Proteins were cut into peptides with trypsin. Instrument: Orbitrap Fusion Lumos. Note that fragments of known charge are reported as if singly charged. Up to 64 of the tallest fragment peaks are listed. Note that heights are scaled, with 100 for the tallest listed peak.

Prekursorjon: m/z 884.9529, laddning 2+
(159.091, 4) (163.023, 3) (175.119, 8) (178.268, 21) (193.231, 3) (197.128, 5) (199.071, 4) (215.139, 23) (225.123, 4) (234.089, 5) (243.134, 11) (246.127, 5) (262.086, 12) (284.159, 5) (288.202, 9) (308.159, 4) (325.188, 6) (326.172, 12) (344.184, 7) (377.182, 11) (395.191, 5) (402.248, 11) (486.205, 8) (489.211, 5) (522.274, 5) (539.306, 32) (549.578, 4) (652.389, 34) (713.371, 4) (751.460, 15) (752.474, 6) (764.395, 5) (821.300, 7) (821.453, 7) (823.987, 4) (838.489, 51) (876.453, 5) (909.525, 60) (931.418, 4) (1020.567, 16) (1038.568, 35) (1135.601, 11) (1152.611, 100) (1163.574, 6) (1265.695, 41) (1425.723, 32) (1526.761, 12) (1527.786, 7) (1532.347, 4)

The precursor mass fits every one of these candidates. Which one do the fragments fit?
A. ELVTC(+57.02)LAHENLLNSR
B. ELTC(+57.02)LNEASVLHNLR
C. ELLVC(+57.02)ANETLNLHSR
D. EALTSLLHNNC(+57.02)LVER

B: ELTC(+57.02)LNEASVLHNLR.

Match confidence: high
Fragment annotation:
175.119: y1
215.139: a2
225.123: b2-H2O
234.089: internal-TC(+57.02)-CO
243.134: b2
262.086: internal-TC(+57.02)
288.202: y2
326.172: b3-H2O
344.184: b3
402.248: y3
486.205: b4-H2O
489.211: internal-TC(+57.02)LN
522.274: y4-NH3
539.306: y4
652.389: y5
713.371: y12++
751.460: y6
821.453: y7-NH3
838.489: y7
909.525: y8
931.418: b8
1020.567: y9-H2O
1038.568: y9
1152.611: y10
1265.695: y11
1425.723: y12
1526.761: y13